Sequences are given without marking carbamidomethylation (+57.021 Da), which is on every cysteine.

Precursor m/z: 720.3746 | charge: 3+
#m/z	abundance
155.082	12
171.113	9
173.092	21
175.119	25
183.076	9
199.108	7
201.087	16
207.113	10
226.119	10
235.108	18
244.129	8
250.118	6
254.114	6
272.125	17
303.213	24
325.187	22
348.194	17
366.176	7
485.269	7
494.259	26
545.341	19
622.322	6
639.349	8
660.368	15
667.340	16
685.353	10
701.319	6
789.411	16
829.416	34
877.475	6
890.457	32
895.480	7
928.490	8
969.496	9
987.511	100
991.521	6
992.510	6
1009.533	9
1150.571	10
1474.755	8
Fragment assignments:
175.119,y1
303.213,y2
545.341,y4
660.368,y5
789.411,y6
890.457,y7
987.511,y8
494.259,y8 2+
1150.571,y9
1474.755,y12
201.087,b2
272.125,b3
685.353,b7
1009.533,b10
969.496,y8-H2O
183.076,b2-H2O
254.114,b3-H2O
667.340,b7-H2O
877.475,b9-H2O
991.521,b10-H2O
992.510,b10-NH3
173.092,a2
244.129,a3
171.113,int. AV
199.108,int. PT
325.187,int. PLN
Interpretation: EAAVDKAPLNYPTEDLEKR
Match probability: 99%
PTMs: none
Precursor mass error: +5.3 ppm
Matched intensity: 74%
Protein's organism: Echinococcus multilocularis

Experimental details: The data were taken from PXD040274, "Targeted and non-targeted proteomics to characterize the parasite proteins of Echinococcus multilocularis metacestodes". Derived from Echinococcus multilocularis. The study characterises the proteome of in vitro grown Echinococcus multilocularis metacestodes, comparing vesicle tissue, vesicle fluid and conditioned culture medium, plus vesicle fluid from infected mice, and uses targeted proteomics to follow uptake of HA-tagged antigen B subunits. Conditions of this sample: material: metacestode vesicle tissue; method: nanoLC C18, Q Exactive, data-dependent label-free. Proteins were digested with trypsin. Fragment ions were generated by HCD.